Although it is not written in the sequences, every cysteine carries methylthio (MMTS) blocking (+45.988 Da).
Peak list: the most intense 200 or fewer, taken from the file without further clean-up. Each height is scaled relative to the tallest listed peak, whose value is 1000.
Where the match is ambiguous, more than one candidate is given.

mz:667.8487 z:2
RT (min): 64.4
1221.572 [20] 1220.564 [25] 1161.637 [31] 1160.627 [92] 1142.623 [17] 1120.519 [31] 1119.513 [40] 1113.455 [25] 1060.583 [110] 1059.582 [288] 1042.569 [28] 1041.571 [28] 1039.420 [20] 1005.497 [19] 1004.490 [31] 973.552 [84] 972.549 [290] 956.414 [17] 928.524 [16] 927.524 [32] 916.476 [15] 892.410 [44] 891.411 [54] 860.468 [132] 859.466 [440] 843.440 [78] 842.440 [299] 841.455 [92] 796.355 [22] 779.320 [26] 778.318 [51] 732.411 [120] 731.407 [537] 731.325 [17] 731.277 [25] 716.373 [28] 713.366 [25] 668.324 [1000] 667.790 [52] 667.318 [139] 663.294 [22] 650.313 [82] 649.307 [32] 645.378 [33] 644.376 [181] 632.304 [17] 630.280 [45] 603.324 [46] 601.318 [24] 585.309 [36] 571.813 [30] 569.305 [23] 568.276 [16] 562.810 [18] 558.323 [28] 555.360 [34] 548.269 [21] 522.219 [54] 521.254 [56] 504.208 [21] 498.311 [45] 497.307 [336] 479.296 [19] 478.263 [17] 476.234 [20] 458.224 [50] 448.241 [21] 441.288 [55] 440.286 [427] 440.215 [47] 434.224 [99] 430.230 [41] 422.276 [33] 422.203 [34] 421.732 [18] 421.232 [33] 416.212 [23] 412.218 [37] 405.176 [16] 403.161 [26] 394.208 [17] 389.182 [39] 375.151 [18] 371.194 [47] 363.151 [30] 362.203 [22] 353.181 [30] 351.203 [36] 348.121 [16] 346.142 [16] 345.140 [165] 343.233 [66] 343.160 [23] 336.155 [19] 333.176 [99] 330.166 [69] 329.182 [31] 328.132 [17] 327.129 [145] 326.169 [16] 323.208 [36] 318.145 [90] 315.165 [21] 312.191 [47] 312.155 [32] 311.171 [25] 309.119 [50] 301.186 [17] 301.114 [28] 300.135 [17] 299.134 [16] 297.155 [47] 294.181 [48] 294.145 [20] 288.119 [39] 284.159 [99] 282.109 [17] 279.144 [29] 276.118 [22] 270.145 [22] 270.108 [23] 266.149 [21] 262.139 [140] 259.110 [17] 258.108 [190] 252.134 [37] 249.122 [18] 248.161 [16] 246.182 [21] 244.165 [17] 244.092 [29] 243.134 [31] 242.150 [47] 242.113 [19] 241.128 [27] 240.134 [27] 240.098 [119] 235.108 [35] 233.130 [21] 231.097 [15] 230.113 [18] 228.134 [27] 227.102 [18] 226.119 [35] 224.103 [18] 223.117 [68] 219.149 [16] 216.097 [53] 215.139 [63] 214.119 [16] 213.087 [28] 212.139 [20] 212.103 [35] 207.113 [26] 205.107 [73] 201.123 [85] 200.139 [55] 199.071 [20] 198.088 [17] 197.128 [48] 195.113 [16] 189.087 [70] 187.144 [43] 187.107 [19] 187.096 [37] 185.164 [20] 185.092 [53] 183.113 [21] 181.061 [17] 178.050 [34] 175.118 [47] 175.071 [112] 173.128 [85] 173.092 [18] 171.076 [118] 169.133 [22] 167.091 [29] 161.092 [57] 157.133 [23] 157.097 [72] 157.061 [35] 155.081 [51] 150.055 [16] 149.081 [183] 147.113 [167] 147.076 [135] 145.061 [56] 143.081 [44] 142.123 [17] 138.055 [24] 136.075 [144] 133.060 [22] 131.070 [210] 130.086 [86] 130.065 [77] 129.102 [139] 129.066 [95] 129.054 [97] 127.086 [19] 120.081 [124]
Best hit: SSTSLQSFGPPVK (0.99)
Mods: none
Elemental formula: C59H95N15O20
Matched intensity: 50%
Bond coverage: 11 of 12
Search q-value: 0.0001
Observed mass: 1333.683 Da
Fragment annotation: 147.113: y1, 246.182: y2, 343.233: y3, 440.286: y4, 497.307: y5, 644.376: y6, 731.407: y7, 859.466: y8, 972.549: y9, 1059.582: y10, 1160.627: y11, 175.071: b2, 276.118: b3, 363.151: b4, 476.234: b5, 129.102: y1-H2O, 130.086: y1-NH3, 422.276: y4-H2O, 841.455: y8-H2O, 842.440: y8-NH3, 421.232: y8-H2O 2+, 478.263: y9-NH3 2+, 1041.571: y10-H2O, 1142.623: y11-H2O, 571.813: y11-H2O 2+, 157.061: b2-H2O, 258.108: b3-H2O, 345.140: b4-H2O, 458.224: b5-H2O, 147.076: a2, 448.241: a5, 127.086: GP-CO internal, 155.081: GP internal, 161.092: ST-CO internal, 169.133: PV-CO internal, 171.076: ST-H2O internal, 173.128: SL-CO internal, 183.113: SL-H2O internal, 189.087: ST internal, 195.113: PP internal, 197.128: PV internal, 198.088: QS-H2O internal, 201.123: SL internal, 207.113: SF-CO internal, 216.097: QS internal, 235.108: SF internal, 242.150: LQ internal, 252.134: GPP internal, 294.181: PPV internal, 311.171: SLQ-H2O internal, 329.182: SLQ internal, 351.203: GPPV internal, 389.182: SFGP internal, 416.212: SLQS internal, 430.230: TSLQ internal, 120.081: imm F, 259.110: b3-H2O M+1, 346.142: b4-H2O M+1, 421.732: y8-H2O 2+ M+1, 441.288: y4 M+1, 498.311: y5 M+1, 645.378: y6 M+1, 732.411: y7 M+1, 843.440: y8-NH3 M+1, 860.468: y8 M+1, 973.552: y9 M+1, 1042.569: y10-H2O M+1, 1060.583: y10 M+1, 1161.637: y11 M+1

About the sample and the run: Taxon: Marchantia polymorpha. The peptides result from digestion with trypsin. Acquired on Orbitrap Exploris 480 with HCD.